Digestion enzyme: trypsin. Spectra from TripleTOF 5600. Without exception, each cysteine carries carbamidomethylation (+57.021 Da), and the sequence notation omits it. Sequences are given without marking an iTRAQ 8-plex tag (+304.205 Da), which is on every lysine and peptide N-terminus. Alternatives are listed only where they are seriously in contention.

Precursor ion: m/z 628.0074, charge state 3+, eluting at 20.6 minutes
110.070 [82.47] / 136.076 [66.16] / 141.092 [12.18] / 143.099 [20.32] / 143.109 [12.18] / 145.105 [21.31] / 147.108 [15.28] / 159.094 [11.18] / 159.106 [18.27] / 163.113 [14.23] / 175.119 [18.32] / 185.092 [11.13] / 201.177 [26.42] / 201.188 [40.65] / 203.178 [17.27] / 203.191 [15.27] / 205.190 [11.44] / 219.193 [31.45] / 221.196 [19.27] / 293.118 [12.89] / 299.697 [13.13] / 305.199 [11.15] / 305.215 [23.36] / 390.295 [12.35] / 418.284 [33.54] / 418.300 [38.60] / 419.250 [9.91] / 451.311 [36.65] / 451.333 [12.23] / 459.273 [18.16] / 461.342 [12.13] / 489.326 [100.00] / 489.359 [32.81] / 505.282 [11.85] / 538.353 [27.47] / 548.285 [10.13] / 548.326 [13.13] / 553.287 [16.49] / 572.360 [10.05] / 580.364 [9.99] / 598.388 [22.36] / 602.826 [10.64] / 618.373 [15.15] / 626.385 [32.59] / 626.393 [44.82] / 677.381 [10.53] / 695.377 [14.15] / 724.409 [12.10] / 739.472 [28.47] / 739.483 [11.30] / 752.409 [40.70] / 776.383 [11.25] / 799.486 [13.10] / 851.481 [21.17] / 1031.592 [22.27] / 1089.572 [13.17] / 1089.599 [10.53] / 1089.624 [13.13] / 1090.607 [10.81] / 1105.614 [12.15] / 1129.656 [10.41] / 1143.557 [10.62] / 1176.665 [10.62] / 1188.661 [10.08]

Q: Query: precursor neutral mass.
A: First m/z − 1.00728, then × 3: 1881.000 Da.

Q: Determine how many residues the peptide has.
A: 11 residues.

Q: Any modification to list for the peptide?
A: Nope.

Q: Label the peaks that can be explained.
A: y1 at 451.31 | y3 at 695.38 | y4 at 752.41 | y5 at 851.48 | y7 at 1143.56 | b1 at 418.30 | b2 at 489.33 | b3 at 626.39 | b4 at 739.47 | b6 at 1031.59 | y2-H2O at 548.33 | y3-H2O at 677.38 | a1 at 390.30 | a2 at 461.34 | a3 at 598.39 | imm(H) at 110.07 | imm(Y) at 136.08 | intact tag at 305.22

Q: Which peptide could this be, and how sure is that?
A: LAHLYEVGEDK (prob. 0.99)

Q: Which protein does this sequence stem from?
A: Alpha-mannosidase (Ahy_B08g089041, A0A444XWI3), residues 962 to 972; the same sequence is also encoded elsewhere (other genes: 1).

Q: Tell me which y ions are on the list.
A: y1, y3, y4, y5 and y7.